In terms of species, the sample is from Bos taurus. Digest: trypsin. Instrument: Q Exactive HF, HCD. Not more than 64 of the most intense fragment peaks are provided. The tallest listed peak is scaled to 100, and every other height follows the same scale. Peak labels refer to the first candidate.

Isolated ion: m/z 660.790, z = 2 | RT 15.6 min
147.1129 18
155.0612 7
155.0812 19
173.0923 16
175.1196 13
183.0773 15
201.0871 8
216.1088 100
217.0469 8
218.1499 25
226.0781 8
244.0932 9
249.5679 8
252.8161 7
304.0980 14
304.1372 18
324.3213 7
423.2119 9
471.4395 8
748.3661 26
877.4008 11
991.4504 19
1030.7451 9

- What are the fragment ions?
  147.11,y1
218.15,y2
748.37,y6
877.40,y7
991.45,y8
201.09,b2
183.08,b2-H2O
173.09,a2

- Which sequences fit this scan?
  EAENEC(+57.02)EQLAK (0.99)

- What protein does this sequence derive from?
  Nuclear mitotic apparatus protein 1 (NUMA1, A0ABI0P0E9), residues 797 to 807.

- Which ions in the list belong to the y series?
  y1, y2, y6, y7 and y8.

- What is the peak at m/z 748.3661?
  The peak at m/z 748.3661 is assigned to y6, which represents the last 6 residues (CEQLAK), charge 1+.